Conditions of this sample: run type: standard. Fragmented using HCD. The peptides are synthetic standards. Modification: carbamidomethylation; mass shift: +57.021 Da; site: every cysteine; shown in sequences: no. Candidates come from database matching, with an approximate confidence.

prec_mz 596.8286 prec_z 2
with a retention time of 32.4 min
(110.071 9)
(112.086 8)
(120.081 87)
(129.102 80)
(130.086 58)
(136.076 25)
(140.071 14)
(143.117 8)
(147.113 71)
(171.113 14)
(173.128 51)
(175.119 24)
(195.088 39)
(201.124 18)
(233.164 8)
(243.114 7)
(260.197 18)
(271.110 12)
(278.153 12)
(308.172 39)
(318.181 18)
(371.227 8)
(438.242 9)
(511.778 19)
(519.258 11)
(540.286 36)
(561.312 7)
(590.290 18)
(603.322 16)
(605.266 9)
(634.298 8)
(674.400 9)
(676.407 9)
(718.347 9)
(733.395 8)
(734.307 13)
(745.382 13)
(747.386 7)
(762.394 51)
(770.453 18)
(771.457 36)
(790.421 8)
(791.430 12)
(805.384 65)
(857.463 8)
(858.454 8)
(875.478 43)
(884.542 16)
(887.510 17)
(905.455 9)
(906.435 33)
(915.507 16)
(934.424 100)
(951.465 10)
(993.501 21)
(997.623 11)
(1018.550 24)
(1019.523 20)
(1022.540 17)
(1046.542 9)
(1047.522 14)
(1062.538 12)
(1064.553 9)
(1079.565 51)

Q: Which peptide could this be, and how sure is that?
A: LGFLSRGPSMK
Chance of being right: 99%

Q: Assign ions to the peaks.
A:
147.113 y(1)+
278.153 y(2)+
519.258 y(5)+
762.394 y(7)+
875.478 y(8)+
438.242 y(8)++
1022.540 y(9)+
511.778 y(9)++
1079.565 y(10)+
540.286 y(10)++
171.113 b(2)+
318.181 b(3)+
674.400 b(6)+
915.507 b(9)+
1046.542 b(10)+
129.102 y(1)-H2O+
130.086 y(1)-NH3+
857.463 y(8)-H2O+
858.454 y(8)-NH3+
1062.538 y(10)-NH3+
143.117 a(2)+
887.510 a(9)+
1018.550 a(10)+
112.086 imm. R-NH3
120.081 imm. F

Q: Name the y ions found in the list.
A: y1, y2, y5, y7, y8, y9 and y10.

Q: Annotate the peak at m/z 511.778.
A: It is y(9)++ at m/z 511.778: the last 9 residues (FLSRGPSMK), charge 2+.

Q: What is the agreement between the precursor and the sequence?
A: The expected m/z is 596.8290, making the error -0.6 ppm.